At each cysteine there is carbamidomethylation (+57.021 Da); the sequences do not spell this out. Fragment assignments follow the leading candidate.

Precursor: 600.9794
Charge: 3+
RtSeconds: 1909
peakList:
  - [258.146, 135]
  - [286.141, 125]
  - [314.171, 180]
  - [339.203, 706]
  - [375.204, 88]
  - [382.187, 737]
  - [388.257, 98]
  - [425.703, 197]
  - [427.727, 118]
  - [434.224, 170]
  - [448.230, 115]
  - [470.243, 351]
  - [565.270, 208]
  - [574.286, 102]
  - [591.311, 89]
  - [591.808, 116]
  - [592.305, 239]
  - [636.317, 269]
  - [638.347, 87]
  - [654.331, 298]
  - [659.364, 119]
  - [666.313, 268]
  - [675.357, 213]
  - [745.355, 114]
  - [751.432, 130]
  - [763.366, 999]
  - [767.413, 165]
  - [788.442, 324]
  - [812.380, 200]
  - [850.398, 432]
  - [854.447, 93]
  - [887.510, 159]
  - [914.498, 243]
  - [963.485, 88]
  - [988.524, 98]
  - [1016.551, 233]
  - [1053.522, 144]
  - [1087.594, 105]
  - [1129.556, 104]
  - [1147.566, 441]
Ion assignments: y_4 at 434.224, y_5 +M at 565.270, y_6 +T at 666.313, y_7 +P at 763.366, y_7²⁺ at 382.187, y_8 +S at 850.398, y_8²⁺ at 425.703, y_9 +L at 963.485, y_11 +PS at 1147.566, y_11²⁺ at 574.286, y_7-H2O at 745.355, y_11-H2O at 1129.556, int. SPT at 286.141, int. PIQ at 339.203, int. PIQM at 470.243, int. PIQMPS at 654.331
Proposed peptide: AIPIQMPSLSPTMTEGK
Reliability: firm
Monoisotopic mass: 1799.9161 Da
Mass error: +0.1 ppm
Backbone bonds with an ion: 7 of 16
Taxon: Myxococcus xanthus
Probable second peptide in the scan: LAEVLNIWSR, 2+, precursor 600.84. Ions: b_3 at 314.171, y_3 at 448.230, y_5 at 675.357, y_6 at 788.442, y_7 at 887.510, y_8 at 1016.551, y_9 at 1087.594

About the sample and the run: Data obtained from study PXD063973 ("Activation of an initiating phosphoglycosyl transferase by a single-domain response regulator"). The sample analysed here came from Myxococcus xanthus DK 1622. The sample: strain: DK1622 background; material: cells. The digesting enzyme was trypsin. MS/MS on Orbitrap Exploris 480, fragmentation by HCD.